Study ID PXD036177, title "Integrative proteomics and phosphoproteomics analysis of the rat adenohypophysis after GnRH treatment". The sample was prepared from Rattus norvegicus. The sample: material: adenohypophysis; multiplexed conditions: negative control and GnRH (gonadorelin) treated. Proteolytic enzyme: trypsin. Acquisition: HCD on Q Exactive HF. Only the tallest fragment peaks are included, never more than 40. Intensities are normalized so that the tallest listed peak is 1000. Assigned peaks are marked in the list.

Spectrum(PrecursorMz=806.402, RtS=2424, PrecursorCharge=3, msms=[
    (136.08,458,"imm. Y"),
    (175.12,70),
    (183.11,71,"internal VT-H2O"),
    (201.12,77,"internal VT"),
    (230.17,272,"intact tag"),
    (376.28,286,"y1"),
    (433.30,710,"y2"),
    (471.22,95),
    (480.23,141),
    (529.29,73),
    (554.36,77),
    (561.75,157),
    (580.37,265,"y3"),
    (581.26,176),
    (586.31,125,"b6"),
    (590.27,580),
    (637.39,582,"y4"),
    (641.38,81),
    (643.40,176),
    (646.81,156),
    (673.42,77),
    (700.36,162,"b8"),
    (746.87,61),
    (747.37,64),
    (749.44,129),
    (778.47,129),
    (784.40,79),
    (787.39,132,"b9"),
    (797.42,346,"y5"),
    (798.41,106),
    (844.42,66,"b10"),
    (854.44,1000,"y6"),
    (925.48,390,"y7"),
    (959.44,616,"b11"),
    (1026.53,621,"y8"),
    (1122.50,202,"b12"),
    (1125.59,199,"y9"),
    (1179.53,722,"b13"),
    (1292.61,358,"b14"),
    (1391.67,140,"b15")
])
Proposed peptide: [TMT6plex]-AGGGGGGGSGDYGLVTAGC[Carbamidomethyl]GFGK[TMT6plex] [secure, 99%]
Modifications: a TMT 6/10/11-plex tag on the N-terminus, carbamidomethylation on C19 and a TMT 6/10/11-plex tag on K23; Formula: C97[13C]8H163N27[15N]2O34S; Share of listed intensity explained: 76%; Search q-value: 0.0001; Organism: Rattus norvegicus; Neutral mass: 2416.184 Da; Residues whose order the peaks leave open: A1-G6